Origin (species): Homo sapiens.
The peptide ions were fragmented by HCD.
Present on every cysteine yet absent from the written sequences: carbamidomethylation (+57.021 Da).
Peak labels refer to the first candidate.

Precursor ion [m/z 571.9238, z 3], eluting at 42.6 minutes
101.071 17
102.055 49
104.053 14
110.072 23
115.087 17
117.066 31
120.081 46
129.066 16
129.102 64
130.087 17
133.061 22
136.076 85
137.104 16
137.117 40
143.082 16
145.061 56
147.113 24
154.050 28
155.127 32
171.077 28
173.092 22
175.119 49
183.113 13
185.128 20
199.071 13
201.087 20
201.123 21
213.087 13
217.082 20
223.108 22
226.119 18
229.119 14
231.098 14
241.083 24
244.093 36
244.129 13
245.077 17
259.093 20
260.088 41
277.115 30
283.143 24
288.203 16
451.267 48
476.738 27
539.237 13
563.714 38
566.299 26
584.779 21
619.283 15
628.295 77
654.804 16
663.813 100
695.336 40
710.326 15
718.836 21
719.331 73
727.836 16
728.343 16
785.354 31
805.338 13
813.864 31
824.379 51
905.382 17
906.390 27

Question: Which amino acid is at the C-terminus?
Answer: R = arginine.

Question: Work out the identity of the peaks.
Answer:
ion	m/z
y1 +R	175.119
y2 +I	288.203
y3 +Y	451.267
y4 +D	566.299
y5 +E	695.336
y6 +E	824.379
y7^2 +K	476.738
y9^2 +TD	584.779
y10^2 +S	628.295
y11^2 +A	663.813
y12^2 +Q	727.836
y13^2 +D	785.354
y14^2 +G	813.864
b2 +SG	145.061
b3 +D	260.088
y10-18^2	619.283
y11-18^2	654.804
y12-18^2	718.836
y12-17^2	719.331
a2	117.066
int TD-18	199.071
int TD	217.082
int EE-28	231.098
int EE-18	241.083
int DQ	244.093
int DK	244.129
int ED	245.077
int EE	259.093
Imm-Q	101.071
Imm-E	102.055
Imm-Y	136.076
y12^2 M+1	728.343

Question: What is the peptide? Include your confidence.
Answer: SGDQASTDKEEDYIR [99%]

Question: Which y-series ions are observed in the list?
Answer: y1, y2, y3, y4, y5, y6, y7, y9, y10, y11, y12, y13 and y14.